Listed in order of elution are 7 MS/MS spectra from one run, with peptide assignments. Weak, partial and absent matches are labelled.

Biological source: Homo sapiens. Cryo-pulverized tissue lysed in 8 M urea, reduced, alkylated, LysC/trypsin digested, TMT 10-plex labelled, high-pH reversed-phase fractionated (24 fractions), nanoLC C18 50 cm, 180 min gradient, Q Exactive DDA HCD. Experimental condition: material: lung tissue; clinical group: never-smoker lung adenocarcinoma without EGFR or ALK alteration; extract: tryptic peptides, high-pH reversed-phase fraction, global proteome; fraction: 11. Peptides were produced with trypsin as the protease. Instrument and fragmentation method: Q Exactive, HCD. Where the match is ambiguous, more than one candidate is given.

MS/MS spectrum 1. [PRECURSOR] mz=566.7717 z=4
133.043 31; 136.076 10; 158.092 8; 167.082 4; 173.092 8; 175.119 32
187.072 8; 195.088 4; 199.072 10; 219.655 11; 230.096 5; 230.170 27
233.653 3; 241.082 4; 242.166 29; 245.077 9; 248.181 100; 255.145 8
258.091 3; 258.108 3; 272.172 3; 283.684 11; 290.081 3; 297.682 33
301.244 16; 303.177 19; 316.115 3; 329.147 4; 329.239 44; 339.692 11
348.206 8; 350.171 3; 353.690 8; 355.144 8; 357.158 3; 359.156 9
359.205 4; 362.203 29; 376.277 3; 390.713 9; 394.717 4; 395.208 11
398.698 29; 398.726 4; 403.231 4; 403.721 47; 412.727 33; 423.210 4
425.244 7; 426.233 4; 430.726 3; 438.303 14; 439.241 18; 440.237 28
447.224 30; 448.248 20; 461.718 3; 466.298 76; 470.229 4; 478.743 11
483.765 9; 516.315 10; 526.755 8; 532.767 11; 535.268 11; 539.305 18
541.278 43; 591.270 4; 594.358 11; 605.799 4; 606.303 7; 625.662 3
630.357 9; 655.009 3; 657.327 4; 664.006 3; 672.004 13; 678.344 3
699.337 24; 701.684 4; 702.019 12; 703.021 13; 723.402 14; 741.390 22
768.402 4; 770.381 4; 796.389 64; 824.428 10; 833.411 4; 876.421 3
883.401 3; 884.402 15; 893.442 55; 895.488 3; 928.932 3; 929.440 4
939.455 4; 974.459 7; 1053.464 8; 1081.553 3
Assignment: (+229.16)-VHQETAADEC(+57.02)PPC(+57.02)VHGAR at M+1
Confidence in the match: 99%
Explained peaks:
- y1, 175.12
- y3, 303.18
- y4, 440.24
- y5, 539.31
- y6, 699.34
- y6++, 350.17
- y7, 796.39
- y7++, 398.70
- y8, 893.44
- y8++, 447.22
- y9, 1053.46
- b1, 329.24
- b2, 466.30
- b2++, 233.65
- b3, 594.36
- b3++, 297.68
- b4, 723.40
- b4++, 362.20
- b5++, 412.73
- b6, 895.49
- b6++, 448.25
- b7++, 483.77
- b8, 1081.55
- b8++, 541.28
- b9++, 605.80
- y1-NH3, 158.09
- y4-NH3, 423.21
- y8-NH3, 876.42
- b4-NH3++, 353.69
- b5-H2O++, 403.72
- b6-H2O++, 439.24
- b8-NH3++, 532.77
- a1, 301.24
- a2, 438.30
- internal TA, 173.09
- internal AD, 187.07
- internal HG, 195.09
- internal C(+57.02)P-CO, 230.10
- internal DE, 245.08
- internal C(+57.02)P, 258.09
- internal QE, 258.11
- internal EC(+57.02), 290.08
- internal ADE, 316.12
- internal C(+57.02)PP, 355.14
- internal PC(+57.02)V, 357.16
- internal QET, 359.16
- internal PPC(+57.02)VH, 591.27
- immonium C(cam), 133.04
- tag ion, 230.17
- b9++ iso1, 606.30

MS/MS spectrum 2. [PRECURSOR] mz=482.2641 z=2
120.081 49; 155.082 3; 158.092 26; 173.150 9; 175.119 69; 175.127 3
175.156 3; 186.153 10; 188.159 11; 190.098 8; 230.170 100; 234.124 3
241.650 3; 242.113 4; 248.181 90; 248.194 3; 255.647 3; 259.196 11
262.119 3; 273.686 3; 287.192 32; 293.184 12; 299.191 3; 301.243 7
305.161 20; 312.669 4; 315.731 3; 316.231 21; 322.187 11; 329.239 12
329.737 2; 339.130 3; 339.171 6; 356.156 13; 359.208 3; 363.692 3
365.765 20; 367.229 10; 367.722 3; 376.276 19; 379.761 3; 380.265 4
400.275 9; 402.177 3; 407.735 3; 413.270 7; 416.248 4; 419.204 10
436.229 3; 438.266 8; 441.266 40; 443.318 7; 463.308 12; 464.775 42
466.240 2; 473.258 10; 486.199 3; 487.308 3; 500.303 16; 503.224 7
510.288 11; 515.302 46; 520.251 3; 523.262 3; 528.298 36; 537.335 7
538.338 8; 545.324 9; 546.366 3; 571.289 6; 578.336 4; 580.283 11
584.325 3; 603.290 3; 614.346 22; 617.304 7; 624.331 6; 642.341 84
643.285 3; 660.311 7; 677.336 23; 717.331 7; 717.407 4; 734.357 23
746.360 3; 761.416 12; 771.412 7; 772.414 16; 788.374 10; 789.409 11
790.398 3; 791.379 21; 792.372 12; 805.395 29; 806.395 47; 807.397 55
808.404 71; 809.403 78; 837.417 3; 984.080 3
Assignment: (+229.16)-GPGSNFR
Confidence in the match: 99%
Explained peaks:
- y1, 175.12
- y2, 322.19
- y3, 436.23
- y4, 523.26
- y5, 580.28
- y6, 677.34
- y6++, 339.17
- b1, 287.19
- b3, 441.27
- b4, 528.30
- b5, 642.34
- b6, 789.41
- y1-NH3, 158.09
- y2-NH3, 305.16
- y3-NH3, 419.20
- y6-NH3, 660.31
- b4-H2O, 510.29
- b5-H2O, 624.33
- a1, 259.20
- a3, 413.27
- a4, 500.30
- a5, 614.35
- a6, 761.42
- precursor-H2O++, 473.26
- internal PGS, 242.11
- internal PGSN, 356.16
- internal PGSNF, 503.22
- immonium F, 120.08
- tag ion, 230.17

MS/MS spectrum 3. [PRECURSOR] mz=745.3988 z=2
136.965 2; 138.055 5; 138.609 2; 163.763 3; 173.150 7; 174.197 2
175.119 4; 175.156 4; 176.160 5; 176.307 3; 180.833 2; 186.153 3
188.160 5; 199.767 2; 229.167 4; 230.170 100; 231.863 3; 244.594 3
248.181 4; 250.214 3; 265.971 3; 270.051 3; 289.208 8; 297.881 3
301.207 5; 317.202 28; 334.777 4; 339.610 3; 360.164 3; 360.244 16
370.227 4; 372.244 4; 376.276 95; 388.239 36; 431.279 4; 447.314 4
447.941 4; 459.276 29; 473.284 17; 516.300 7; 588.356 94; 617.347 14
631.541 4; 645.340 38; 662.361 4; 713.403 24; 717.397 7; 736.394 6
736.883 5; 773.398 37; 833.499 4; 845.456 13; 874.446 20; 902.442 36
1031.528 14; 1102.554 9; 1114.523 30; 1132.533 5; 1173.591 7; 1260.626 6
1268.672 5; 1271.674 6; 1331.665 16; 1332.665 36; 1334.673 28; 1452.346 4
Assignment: (+229.16)-SAAGEQEPDK(+229.16)
Confidence in the match: 99%
Explained peaks:
- y1, 376.28
- y3, 588.36
- y4, 717.40
- y5, 845.46
- y7, 1031.53
- y8, 1102.55
- y9, 1173.59
- b1, 317.20
- b2, 388.24
- b3, 459.28
- b4, 516.30
- b5, 645.34
- b6, 773.40
- b7, 902.44
- b9, 1114.52
- b2-H2O, 370.23
- a1, 289.21
- a2, 360.24
- a3, 431.28
- a5, 617.35
- a7, 874.45
- precursor-H2O++, 736.39
- precursor-NH3++, 736.88
- tag ion, 230.17

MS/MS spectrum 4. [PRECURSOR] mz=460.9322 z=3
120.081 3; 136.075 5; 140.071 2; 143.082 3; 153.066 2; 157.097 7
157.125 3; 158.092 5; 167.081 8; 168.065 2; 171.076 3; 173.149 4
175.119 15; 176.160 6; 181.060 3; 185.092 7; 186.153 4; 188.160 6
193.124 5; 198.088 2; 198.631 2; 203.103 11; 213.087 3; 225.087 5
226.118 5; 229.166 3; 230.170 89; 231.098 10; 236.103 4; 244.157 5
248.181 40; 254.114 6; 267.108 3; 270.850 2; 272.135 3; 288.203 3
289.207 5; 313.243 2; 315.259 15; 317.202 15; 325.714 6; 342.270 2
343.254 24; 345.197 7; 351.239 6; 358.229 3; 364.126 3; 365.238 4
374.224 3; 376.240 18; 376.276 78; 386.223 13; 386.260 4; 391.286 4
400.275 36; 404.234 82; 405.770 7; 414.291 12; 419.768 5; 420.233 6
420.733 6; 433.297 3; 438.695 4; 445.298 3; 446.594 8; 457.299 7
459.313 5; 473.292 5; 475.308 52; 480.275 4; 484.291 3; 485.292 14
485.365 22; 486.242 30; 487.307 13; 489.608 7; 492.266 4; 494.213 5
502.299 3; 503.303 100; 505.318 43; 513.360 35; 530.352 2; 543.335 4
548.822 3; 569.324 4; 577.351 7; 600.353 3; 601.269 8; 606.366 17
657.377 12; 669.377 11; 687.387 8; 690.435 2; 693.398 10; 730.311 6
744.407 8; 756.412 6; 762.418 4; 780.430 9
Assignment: (+229.16)-SSVPSSTEK(+229.16) at M+1
Confidence in the match: 99%
Explained peaks:
- y1, 376.28
- y2, 505.32
- y3, 606.37
- y4, 693.40
- y5, 780.43
- b1, 317.20
- b2, 404.23
- b3, 503.30
- b4, 600.35
- b5, 687.39
- y2-H2O, 487.31
- y2-H2O++, 244.16
- y5-H2O, 762.42
- b2-H2O, 386.22
- b3-H2O, 485.29
- b5-H2O, 669.38
- b6-H2O, 756.41
- a1, 289.21
- a2, 376.24
- a3, 475.31
- internal PS-CO, 157.10
- internal PS-H2O, 167.08
- internal PS, 185.09
- internal TE-CO, 203.10
- internal TE-H2O, 213.09
- internal TE, 231.10
- tag ion, 230.17

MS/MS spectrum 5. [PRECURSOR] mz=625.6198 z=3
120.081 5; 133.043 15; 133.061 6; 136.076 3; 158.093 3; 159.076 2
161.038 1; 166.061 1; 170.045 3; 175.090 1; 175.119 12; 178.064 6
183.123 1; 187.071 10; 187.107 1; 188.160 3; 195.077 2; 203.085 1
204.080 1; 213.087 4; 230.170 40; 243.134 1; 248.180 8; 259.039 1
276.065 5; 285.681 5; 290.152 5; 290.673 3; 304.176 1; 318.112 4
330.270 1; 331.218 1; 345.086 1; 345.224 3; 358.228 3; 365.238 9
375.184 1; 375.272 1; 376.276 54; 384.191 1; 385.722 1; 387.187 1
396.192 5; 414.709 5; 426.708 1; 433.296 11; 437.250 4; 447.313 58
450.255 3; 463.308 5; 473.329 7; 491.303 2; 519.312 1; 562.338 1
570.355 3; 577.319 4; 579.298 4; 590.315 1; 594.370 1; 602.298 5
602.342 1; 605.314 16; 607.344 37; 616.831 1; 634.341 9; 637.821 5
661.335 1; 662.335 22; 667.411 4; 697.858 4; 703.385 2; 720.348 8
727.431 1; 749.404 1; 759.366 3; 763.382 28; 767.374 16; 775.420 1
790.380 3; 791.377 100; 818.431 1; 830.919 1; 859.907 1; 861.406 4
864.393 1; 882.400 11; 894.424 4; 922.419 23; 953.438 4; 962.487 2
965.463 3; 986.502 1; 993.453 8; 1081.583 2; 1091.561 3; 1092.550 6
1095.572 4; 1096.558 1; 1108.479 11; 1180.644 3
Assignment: (+229.16)-E(-18.01)TYGEMADC(+57.02)C(+57.02)AK(+229.16)
Confidence in the match: 60%
Lower-ranked matches: (+229.16)-ET(-18.01)YGEMADC(+57.02)C(+57.02)AK(+229.16) (prob. 25%)
Explained peaks for the leading candidate:
- y1, 376.28
- y2, 447.31
- y3, 607.34
- y3++, 304.18
- y4, 767.37
- y4++, 384.19
- y5, 882.40
- y6, 953.44
- b3, 605.31
- b4, 662.34
- b5, 791.38
- b6, 922.42
- b7, 993.45
- b8, 1108.48
- y3-NH3, 590.32
- y5-H2O, 864.39
- a3, 577.32
- a4, 634.34
- a5, 763.38
- a6, 894.42
- a7, 965.46
- internal GE-CO, 159.08
- internal MA-CO, 175.09
- internal GE, 187.07
- internal MA, 203.09
- internal DC(+57.02), 276.07
- internal GEM, 318.11
- immonium C(cam), 133.04
- immonium Y, 136.08
- tag ion, 230.17

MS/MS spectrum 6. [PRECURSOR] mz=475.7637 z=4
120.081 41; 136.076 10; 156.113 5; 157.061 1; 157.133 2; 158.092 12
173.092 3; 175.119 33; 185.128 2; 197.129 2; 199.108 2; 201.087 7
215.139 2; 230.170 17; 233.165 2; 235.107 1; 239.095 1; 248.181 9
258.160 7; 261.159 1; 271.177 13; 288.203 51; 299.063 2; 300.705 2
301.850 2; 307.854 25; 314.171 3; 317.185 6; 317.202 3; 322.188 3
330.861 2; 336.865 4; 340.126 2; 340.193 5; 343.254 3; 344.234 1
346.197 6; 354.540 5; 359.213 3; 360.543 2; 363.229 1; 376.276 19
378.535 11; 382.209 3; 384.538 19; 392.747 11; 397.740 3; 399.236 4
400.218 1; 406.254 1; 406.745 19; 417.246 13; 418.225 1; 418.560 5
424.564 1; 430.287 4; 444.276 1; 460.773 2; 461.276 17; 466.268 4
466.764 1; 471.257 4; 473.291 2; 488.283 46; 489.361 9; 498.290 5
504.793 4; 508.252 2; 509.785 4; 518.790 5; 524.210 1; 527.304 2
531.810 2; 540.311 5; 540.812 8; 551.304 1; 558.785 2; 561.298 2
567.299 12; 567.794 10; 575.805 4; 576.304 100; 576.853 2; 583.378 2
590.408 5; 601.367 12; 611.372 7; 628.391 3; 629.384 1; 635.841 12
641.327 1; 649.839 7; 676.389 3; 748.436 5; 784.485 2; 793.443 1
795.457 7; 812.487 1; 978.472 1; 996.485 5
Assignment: (+229.16)-ERLPSHSDFLAELR at M+1
Confidence in the match: 99%
Explained peaks:
- y1, 175.12
- y2, 288.20
- y3, 417.25
- y4, 488.28
- y5, 601.37
- y6, 748.44
- b1, 359.21
- b2++, 258.16
- b4++, 363.23
- b5, 812.49
- b5++, 406.75
- b6+++, 317.19
- b7++, 518.79
- b7+++, 346.20
- b8++, 576.30
- b8+++, 384.54
- b9++, 649.84
- b10+++, 471.26
- y1-NH3, 158.09
- y2-NH3, 271.18
- y3-H2O, 399.24
- y3-NH3, 400.22
- b2-NH3, 498.29
- b3-NH3, 611.37
- b5-NH3, 795.46
- b5-H2O++, 397.74
- b6-H2O++, 466.27
- b6-NH3++, 466.76
- b7-H2O++, 509.79
- b8-H2O++, 567.30
- b8-NH3++, 567.79
- b9-NH3++, 641.33
- a5, 784.49
- internal LA-CO, 157.13
- internal AE-CO, 173.09
- internal LA, 185.13
- internal AE, 201.09
- internal FL-CO, 233.17
- internal FL, 261.16
- internal LAE, 314.17
- internal HSD, 340.13
- internal PSHSD, 524.21
- immonium F, 120.08
- tag ion, 230.17

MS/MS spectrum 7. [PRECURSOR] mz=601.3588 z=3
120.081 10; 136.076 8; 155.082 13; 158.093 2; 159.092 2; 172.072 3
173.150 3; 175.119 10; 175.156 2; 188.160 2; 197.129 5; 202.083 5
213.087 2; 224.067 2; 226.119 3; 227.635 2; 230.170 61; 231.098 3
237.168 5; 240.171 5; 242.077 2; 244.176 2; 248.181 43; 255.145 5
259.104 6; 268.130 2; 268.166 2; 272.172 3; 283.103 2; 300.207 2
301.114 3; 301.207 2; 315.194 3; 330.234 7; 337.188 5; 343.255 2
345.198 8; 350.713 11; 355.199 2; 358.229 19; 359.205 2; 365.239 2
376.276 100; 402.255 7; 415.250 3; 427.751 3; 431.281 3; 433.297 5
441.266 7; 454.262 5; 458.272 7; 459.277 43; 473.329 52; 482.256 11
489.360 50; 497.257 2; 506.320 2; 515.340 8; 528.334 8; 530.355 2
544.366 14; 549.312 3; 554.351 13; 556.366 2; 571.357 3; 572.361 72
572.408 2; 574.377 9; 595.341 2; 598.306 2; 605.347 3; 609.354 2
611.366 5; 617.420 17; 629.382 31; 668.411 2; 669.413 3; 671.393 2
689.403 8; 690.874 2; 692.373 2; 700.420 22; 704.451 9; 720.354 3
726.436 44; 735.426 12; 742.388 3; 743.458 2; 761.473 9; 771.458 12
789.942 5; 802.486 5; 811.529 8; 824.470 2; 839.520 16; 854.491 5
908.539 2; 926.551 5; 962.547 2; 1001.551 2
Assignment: (+229.16)-QTLPGLSNGSQIK(+229.16) at M+1
Confidence in the match: 99%
Explained peaks:
- y1, 376.28
- y2, 489.36
- y3, 617.42
- y4, 704.45
- y5, 761.47
- y7, 962.55
- b1, 358.23
- b2, 459.28
- b3, 572.36
- b4, 669.41
- b5, 726.44
- b6, 839.52
- b7, 926.55
- y5-H2O, 743.46
- b2-H2O, 441.27
- b3-H2O, 554.35
- b7-H2O, 908.54
- a1, 330.23
- a2, 431.28
- a3, 544.37
- a6, 811.53
- internal PG, 155.08
- internal NG, 172.07
- internal SN, 202.08
- internal SNG, 259.10
- internal LPG, 268.17
- internal PGLS, 355.20
- tag ion, 230.17